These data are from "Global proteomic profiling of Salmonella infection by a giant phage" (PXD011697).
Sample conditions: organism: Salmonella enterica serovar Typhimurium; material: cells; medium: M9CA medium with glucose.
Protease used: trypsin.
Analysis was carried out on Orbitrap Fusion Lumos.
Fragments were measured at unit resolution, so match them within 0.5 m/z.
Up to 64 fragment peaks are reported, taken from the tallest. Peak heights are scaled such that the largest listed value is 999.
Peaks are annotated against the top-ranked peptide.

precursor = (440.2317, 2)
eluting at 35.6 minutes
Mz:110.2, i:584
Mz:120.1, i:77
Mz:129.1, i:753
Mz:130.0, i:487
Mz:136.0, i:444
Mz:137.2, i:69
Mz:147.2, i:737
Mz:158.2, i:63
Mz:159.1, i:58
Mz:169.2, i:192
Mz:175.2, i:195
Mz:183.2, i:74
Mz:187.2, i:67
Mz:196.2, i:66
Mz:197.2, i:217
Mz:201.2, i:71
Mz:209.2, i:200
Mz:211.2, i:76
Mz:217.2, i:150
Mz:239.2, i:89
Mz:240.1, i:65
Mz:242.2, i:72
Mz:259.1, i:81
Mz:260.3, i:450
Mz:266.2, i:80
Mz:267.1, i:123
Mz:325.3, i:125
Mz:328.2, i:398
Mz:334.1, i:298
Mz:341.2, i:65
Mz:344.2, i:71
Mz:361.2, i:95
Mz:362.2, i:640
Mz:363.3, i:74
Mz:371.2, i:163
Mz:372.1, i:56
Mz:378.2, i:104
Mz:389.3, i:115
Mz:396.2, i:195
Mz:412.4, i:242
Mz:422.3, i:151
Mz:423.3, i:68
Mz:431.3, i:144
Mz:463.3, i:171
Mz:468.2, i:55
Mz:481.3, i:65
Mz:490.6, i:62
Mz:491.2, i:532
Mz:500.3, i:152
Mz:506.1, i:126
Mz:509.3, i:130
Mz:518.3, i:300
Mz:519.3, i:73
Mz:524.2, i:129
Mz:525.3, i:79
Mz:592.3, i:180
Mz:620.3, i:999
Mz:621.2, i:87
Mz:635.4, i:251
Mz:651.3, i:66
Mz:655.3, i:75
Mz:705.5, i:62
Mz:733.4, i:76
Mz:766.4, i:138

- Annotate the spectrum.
  147.2 y1
260.3 y2
389.3 y3
518.3 y4
655.3 y5
328.2 y5++
362.2 b3
491.2 b4
620.3 b5
733.4 b6
129.1 y1-H2O
242.2 y2-H2O
371.2 y3-H2O
500.3 y4-H2O
344.2 b3-H2O
197.2 a2
334.1 a3
463.3 a4
592.3 a5
705.5 a6
431.3 prec-H2O++
110.2 imm H
363.3 b3 13C
372.1 y3-H2O 13C
519.3 y4 13C
621.2 b5 13C

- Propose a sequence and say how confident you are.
  (-17.03)-QLHEELK
Certainty: 98%

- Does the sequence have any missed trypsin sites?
  No missed sites.